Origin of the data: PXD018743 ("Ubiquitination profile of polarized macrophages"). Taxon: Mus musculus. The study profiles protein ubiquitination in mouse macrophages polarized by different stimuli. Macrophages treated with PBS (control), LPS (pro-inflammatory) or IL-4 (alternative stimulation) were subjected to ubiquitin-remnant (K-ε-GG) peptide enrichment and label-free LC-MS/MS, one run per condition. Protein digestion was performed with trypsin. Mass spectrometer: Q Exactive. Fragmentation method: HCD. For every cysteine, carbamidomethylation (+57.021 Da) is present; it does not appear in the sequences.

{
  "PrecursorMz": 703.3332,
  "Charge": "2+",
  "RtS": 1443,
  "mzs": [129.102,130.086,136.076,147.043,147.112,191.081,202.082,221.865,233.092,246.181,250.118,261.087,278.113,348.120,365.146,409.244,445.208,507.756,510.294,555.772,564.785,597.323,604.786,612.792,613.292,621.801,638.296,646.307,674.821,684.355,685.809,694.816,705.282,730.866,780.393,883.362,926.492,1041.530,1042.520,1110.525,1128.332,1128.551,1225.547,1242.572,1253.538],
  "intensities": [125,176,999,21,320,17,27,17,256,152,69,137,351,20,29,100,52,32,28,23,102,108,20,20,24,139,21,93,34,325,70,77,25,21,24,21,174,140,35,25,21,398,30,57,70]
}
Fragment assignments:
mz,ion
129.102,y1-H2O
130.086,y1-NH3
136.076,Imm-Y
147.112,y1
202.082,int NS
246.181,y2
250.118,a2
261.087,b2-NH3
278.113,b2
348.120,b3-NH3
365.146,b3
409.244,y3
510.294,y4
555.772,y9-H2O^2
564.785,y9^2
597.323,y5
612.792,y10-H2O^2
613.292,y10-NH3^2
621.801,y10^2
684.355,y6
694.816,precursor-NH3^2
705.282,b5-NH3
926.492,y7
1128.551,y9
Top candidate: YNSDK[+114.0429]SSTYVK
Probability: 0.99
PTMs: a diglycine remnant of ubiquitin on K5
Molecular formula: C60H92N16O23
Monoisotopic mass: 1404.6521 Da
Bond coverage: 10 of 10
Protein match: Cathepsin D (Ctsd, P18242)
Residues: 123-133
Protein's organism: Mus musculus
Residues whose order the peaks leave open: none